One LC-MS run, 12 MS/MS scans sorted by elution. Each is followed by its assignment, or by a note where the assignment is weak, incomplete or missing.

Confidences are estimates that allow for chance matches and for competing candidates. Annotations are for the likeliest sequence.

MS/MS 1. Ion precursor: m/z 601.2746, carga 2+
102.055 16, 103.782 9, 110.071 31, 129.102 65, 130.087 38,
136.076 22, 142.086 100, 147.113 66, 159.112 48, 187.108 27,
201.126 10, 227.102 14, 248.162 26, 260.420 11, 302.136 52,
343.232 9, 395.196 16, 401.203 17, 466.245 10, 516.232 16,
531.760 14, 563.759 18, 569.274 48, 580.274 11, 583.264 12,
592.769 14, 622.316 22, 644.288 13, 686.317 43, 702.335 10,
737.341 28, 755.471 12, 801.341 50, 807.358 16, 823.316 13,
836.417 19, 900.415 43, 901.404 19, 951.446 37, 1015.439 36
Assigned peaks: 147.113 is y1, 248.162 is y2, 395.196 is y3, 686.317 is y6, 801.341 is y7, 900.415 is y8, 1015.439 is y9, 302.136 is b2, 401.203 is b3, 516.232 is b4, 644.288 is b6, 807.358 is b7, 129.102 is y1-H2O, 130.087 is y1-NH3, 622.316 is y6-CH4SO, 836.417 is y8-CH4SO, 951.446 is y9-CH4SO, 159.112 is a1, 569.274 is prec-CH4SO^2+, 592.769 is prec-NH3^2+, 136.076 is immonium Y
Sequence: K[Carboxymethyl]DVDGAYM[Oxidation]TK - likely, 75%
Precursor neutral mass: 1200.535 Da

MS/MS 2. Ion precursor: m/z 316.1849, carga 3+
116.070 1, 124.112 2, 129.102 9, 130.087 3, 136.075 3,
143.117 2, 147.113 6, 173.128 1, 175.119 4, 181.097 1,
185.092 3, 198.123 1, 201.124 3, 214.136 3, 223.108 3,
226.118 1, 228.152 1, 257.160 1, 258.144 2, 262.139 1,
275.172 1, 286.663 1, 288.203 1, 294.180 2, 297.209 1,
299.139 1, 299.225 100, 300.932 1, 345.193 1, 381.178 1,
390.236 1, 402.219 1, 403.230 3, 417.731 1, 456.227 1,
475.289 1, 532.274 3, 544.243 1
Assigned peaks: 147.113 is y1, 262.139 is y2, 390.236 is y3, 214.136 is b4^2+, 129.102 is y1-H2O, 130.087 is y1-NH3
Sequence: KGLQEKDK via the M+1 peak - likely, 75%
Precursor neutral mass: 945.533 Da (M+1 peak)

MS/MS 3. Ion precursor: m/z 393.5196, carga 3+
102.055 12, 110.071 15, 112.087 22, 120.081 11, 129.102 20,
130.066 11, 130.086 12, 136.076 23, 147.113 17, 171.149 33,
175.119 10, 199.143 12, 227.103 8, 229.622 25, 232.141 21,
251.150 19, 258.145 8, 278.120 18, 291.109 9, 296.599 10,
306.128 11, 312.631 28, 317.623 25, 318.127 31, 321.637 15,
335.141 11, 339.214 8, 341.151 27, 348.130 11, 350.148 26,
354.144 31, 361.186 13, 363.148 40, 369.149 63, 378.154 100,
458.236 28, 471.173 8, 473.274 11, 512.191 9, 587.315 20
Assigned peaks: 175.119 is y1, 232.141 is y2, 361.186 is y3, 458.236 is y4, 229.622 is y4^2+, 251.150 is b2, 102.055 is immonium E, 110.071 is immonium H, 112.087 is immonium R-NH3
Sequence: LHPEEDPEGR - near certain, 99%
Molecular formula: C49H75N15O19
Precursor neutral mass: 1177.537 Da

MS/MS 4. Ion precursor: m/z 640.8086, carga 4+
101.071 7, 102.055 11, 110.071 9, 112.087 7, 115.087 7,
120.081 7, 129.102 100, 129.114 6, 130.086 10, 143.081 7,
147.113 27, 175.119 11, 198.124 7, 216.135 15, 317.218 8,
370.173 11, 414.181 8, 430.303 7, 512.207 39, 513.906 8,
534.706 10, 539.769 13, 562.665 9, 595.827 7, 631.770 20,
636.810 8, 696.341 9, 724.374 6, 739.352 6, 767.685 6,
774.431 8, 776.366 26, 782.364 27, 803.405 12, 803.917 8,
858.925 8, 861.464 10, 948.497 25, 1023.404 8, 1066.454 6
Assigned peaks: 147.113 is y1, 317.218 is y3, 430.303 is y4, 774.431 is y7, 861.464 is y8, 948.497 is y9, 595.827 is y11^2+, 724.374 is y13^2+, 803.405 is y15^2+, 696.341 is y19^3+, 739.352 is y20^3+, 782.364 is y21^3+, 216.135 is b2, 414.181 is b7^2+, 767.685 is b21^3+, 129.102 is y1-H2O, 130.086 is y1-NH3, 858.925 is y16-NH3^2+, 198.124 is b2-H2O, 101.071 is immonium Q, 102.055 is immonium E, 110.071 is immonium H
Sequence: SKEESHEQSAEQGK[Carbamidomethyl]SSSQELGLK - likely, 70%
Precursor neutral mass: 2559.205 Da

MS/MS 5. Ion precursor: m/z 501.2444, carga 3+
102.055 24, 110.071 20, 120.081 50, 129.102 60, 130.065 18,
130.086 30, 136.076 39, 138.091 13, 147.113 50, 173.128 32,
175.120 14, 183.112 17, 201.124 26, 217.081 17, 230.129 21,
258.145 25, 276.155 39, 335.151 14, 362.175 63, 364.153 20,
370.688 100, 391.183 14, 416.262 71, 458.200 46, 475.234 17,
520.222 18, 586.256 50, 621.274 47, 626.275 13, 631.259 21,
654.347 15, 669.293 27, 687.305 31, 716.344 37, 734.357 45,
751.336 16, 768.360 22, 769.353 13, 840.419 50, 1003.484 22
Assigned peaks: 147.113 is y1, 276.155 is y2, 391.183 is y3, 520.222 is y4, 621.274 is y5, 734.357 is y6, 458.200 is b4, 586.256 is b5, 669.293 is b6, 335.151 is b6^2+, 768.360 is b7, 129.102 is y1-H2O, 130.086 is y1-NH3, 258.145 is y2-H2O, 716.344 is y6-H2O, 751.336 is b7-NH3, 102.055 is immonium E
Sequence: DRADQT[Dehydrated]VLTEDEK - very likely, 85%
Molecular formula: C61H100N18O26
Precursor neutral mass: 1500.711 Da

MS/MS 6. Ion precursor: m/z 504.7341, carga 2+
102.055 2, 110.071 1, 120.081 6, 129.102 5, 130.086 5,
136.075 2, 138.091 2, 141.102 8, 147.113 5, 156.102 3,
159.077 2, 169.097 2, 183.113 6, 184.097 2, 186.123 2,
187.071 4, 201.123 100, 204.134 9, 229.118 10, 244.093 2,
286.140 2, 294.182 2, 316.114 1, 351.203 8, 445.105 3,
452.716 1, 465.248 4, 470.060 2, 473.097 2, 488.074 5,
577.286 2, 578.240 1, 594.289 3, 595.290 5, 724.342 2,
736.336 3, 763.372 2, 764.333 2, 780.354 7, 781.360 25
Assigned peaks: 204.134 is y1, 351.203 is y2, 465.248 is y3, 594.289 is y4, 780.354 is y6, 229.118 is b2, 286.140 is b3, 186.123 is y1-H2O, 201.123 is a2, 159.077 is internal GE-CO, 187.071 is internal GE, 244.093 is internal EN, 316.114 is internal GEE, 102.055 is immonium E, 120.081 is immonium F
Sequence: DLGEENFK[Carbamidomethyl] - toss-up, 45%; or DLGEE[Carbamidomethyl]NFK - long shot, 10%
Precursor neutral mass: 1007.454 Da

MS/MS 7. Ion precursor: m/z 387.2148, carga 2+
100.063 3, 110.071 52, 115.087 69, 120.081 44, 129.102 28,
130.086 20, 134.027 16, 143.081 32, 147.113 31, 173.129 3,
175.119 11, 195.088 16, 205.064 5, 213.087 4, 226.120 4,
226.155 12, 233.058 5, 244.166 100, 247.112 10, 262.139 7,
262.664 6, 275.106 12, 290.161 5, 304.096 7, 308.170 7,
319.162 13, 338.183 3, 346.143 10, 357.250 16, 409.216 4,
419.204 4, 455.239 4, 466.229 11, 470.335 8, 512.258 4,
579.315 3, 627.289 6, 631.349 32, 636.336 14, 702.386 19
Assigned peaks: 147.113 is y1, 244.166 is y2, 357.250 is y3, 275.106 is b2, 346.143 is b3, 129.102 is y1-H2O, 130.086 is y1-NH3, 226.155 is y2-H2O, 512.258 is b5-H2O, 247.112 is a2
Sequence: [Acetyl]-MTAALPK - very likely, 85%
Molecular formula: C34H60N8O10S
Precursor neutral mass: 772.415 Da

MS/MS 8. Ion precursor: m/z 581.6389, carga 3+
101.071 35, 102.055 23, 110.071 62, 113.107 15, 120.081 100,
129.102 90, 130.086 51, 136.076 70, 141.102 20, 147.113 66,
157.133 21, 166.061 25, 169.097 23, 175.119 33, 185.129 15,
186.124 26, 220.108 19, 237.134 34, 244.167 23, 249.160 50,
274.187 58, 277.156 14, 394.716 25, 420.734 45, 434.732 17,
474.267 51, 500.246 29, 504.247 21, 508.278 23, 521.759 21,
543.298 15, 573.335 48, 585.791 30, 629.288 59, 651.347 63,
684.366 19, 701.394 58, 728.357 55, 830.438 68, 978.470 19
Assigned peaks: 175.119 is y1, 274.187 is y2, 474.267 is y4, 573.335 is y5, 701.394 is y6, 830.438 is y7, 508.278 is y8^2+, 543.298 is y13^3+, 500.246 is b4, 629.288 is b5, 728.357 is b6, 521.759 is b8^2+, 585.791 is b9^2+, 684.366 is y6-NH3, 101.071 is immonium Q, 102.055 is immonium E
Sequence: DRLDEVK[Carbamidomethyl]EQVAEVR - very likely, 90%
Molecular formula: C72H123N23O27
Precursor neutral mass: 1741.895 Da

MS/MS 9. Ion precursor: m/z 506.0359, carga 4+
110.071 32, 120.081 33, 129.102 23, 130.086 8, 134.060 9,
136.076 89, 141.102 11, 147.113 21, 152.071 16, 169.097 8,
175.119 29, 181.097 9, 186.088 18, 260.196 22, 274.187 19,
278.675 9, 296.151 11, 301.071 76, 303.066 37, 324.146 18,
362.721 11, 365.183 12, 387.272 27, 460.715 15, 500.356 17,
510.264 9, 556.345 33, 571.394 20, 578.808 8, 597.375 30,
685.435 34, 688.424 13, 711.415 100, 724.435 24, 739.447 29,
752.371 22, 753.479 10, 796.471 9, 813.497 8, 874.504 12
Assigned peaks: 147.113 is y1, 556.345 is y5, 278.675 is y5^2+, 724.435 is y7, 362.721 is y7^2+, 186.088 is b2, 129.102 is y1-H2O, 130.086 is y1-NH3, 510.264 is b10-H2O^2+, 120.081 is immonium F
Sequence: ANAGKPK[Carbamidomethyl]DPTFIPAPIQAK - long shot, 15%; or ANAGK[Carbamidomethyl]PKDPTFIPAPIQAK - long shot, 15%
Precursor neutral mass: 2020.114 Da

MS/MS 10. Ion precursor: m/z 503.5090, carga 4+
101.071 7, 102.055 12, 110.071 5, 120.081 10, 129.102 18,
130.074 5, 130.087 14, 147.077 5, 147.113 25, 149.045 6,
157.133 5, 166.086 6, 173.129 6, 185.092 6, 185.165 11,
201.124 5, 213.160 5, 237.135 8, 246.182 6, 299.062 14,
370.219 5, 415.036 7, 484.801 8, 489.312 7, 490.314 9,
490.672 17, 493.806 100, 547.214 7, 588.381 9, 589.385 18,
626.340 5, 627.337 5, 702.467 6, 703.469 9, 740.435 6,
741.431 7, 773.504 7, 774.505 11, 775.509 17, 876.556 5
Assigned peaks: 147.113 is y1, 213.160 is b2, 129.102 is y1-H2O, 130.087 is y1-NH3, 185.165 is a2, 102.055 is immonium E, 110.071 is immonium H
Sequence: VLSSSEISVHW[Dioxidation]EHVLEK - long shot, 30%
Precursor neutral mass: 2010.007 Da

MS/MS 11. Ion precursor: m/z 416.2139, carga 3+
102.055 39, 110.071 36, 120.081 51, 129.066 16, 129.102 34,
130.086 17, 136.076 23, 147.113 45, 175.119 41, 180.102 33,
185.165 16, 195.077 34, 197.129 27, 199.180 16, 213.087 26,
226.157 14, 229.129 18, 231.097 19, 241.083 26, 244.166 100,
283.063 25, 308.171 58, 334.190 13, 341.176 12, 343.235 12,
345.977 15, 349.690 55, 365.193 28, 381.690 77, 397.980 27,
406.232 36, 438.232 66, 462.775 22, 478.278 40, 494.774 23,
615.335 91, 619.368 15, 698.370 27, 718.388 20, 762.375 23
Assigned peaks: 175.119 is y1, 365.193 is y2, 478.278 is y3, 615.335 is y4, 308.171 is y4^2+, 762.375 is y5, 381.690 is y5^2+, 438.232 is y6^2+, 494.774 is y7^2+, 698.370 is y5-CH4SO, 349.690 is y5-CH4SO^2+, 406.232 is y6-CH4SO^2+, 462.775 is y7-CH4SO^2+, 241.083 is b2-H2O, 102.055 is a1, 231.097 is a2, 110.071 is immonium H
Sequence: EEILM[Oxidation]HLW[Trp->Kynurenin]R - very likely, 90%
Molecular formula: C55H87N15O16S
Precursor neutral mass: 1245.620 Da

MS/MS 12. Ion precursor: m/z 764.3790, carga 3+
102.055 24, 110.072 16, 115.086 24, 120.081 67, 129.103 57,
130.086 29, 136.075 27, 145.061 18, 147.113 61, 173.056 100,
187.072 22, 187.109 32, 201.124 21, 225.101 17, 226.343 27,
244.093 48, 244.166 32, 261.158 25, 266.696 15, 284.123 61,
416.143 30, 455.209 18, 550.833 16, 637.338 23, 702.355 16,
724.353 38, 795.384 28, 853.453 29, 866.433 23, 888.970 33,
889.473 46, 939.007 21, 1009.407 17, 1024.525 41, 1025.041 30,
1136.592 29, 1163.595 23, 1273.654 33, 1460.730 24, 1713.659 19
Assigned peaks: 147.113 is y1, 261.158 is y2, 1136.592 is y10, 1273.654 is y11, 637.338 is y11^2+, 853.453 is y14^2+, 888.970 is y15^2+, 1024.525 is y18^2+, 173.056 is b2, 244.093 is b3, 416.143 is b5, 129.103 is y1-H2O, 130.086 is y1-NH3, 145.061 is a2, 225.101 is internal HS, 102.055 is immonium E, 110.072 is immonium H, 120.081 is immonium F, 889.473 is y15^2+ iso1
Sequence: DGAGDVAFVK[Carboxymethyl]HSTIFENLANK - toss-up, 40%
Precursor neutral mass: 2290.115 Da

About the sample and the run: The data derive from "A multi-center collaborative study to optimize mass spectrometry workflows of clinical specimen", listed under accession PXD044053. Species of origin: Homo sapiens. Round-robin benchmarking of clinical proteomics workflows: six laboratories analysed the same pooled human plasma and cerebrospinal fluid samples with their own best-practice sample preparation and LC-MS setups, in two rounds before and after sharing protocols. Workflows were compared for identifications, data completeness, retention time and quantitative precision, and inter-laboratory reproducibility. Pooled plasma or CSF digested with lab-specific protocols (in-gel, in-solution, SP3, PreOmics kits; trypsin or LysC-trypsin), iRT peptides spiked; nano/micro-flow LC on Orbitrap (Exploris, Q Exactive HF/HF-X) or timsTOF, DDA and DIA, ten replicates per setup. Protein cleavage by trypsin. For these spectra the fragmentation method was HCD.